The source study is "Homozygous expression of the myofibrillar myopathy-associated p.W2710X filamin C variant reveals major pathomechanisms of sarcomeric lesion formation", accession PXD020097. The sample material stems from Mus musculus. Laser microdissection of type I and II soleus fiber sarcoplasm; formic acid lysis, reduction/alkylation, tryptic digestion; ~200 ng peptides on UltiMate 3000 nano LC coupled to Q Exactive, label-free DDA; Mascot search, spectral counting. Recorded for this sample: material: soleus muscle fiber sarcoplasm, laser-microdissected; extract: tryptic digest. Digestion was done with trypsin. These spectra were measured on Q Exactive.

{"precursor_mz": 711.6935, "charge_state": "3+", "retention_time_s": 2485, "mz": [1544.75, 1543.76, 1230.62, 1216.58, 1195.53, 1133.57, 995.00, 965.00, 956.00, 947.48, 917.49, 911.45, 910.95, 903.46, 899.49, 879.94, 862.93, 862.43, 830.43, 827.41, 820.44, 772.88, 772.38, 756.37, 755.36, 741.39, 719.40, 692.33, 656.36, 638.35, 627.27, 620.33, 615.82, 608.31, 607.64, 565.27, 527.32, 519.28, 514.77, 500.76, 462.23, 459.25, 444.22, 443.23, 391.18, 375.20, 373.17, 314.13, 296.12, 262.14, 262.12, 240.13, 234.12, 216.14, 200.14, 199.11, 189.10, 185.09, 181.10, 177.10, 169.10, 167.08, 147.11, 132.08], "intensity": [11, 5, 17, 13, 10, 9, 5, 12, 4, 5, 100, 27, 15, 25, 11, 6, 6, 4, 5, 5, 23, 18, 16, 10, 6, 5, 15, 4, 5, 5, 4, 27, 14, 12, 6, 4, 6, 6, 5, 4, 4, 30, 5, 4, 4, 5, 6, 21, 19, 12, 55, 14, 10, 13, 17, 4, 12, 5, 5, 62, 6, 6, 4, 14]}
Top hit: (cam)-FGLSKPSEPSEPTVTKEDK (prob. 85%)
PTMs: carbamidomethylation on the N-terminus; Mass error: -2.4 ppm; Bond coverage: 15 of 18; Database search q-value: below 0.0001; From protein: Titin (Ttn, A2ASS6); Position in protein: 32989-33007; Protein's organism: Mus musculus
Fragment matches: 147.11 (y1), 167.08 (internal-PS-H2O), 177.10 (a1), 181.10 (internal-PT-H2O), 185.09 (internal-PS), 199.11 (internal-PT), 216.14 (internal-SK), 234.12 (a2), 262.12 (b2), 262.14 (y2), 296.12 (internal-PSE-H2O), 314.13 (internal-PSE), 373.17 (y3-H2O), 375.20 (b3), 391.18 (y3), 443.23 (b8-H2O++), 444.22 (b4-H2O), 459.25 (y8++), 462.23 (b4), 500.76 (b9++), 514.77 (y9-H2O++), 519.28 (y4), 527.32 (internal-PTVTK), 615.82 (y11++), 620.33 (y5), 627.27 (internal-PSEPSE), 656.36 (internal-PTVTKE), 719.40 (y6), 772.38 (y14++), 772.88 (y14++ isotope), 820.44 (y7), 879.94 (y16++), 899.49 (y8-H2O), 903.46 (b8), 917.49 (y8), 956.00 (y18-H2O++), 965.00 (y18++), 1133.57 (y10), 1216.58 (b11), 1230.62 (y11), 1543.76 (y14)